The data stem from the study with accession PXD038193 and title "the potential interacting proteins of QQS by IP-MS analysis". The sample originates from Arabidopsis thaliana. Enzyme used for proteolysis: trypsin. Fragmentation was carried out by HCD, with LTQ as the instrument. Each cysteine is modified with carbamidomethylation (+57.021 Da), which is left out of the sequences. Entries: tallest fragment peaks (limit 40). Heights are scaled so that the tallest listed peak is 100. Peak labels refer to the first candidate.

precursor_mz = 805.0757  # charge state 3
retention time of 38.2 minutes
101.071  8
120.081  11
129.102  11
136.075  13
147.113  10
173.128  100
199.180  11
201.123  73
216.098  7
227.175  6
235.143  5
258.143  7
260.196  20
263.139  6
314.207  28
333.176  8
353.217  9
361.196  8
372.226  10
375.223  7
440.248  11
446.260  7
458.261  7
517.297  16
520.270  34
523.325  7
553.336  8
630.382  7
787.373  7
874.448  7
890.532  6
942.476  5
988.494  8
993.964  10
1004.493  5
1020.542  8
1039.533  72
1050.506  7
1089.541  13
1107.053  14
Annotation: 147.113 -> y1, 260.196 -> y2, 375.223 -> y3, 446.260 -> y4, 517.297 -> y5, 630.382 -> y6, 874.448 -> y8, 988.494 -> y9, 1089.541 -> y10, 993.964 -> y18++, 1050.506 -> y19++, 1107.053 -> y20++, 201.123 -> b2, 314.207 -> b3, 129.102 -> y1-H2O, 173.128 -> a2, 199.180 -> int. LI-CO, 216.098 -> int. TN, 227.175 -> int. LI, 101.071 -> Q immonium
Ranked matches:
1. TVLISTQHDETVTNDEIAADLK [99%]
PTMs: none | Monoisotopic mass: 2412.2020 Da | Intensity explained: 60% | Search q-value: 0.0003 | Neutral mass: 2412.205 Da | Order not shown by the fragments: T1-V2, S5-V12, D15-E16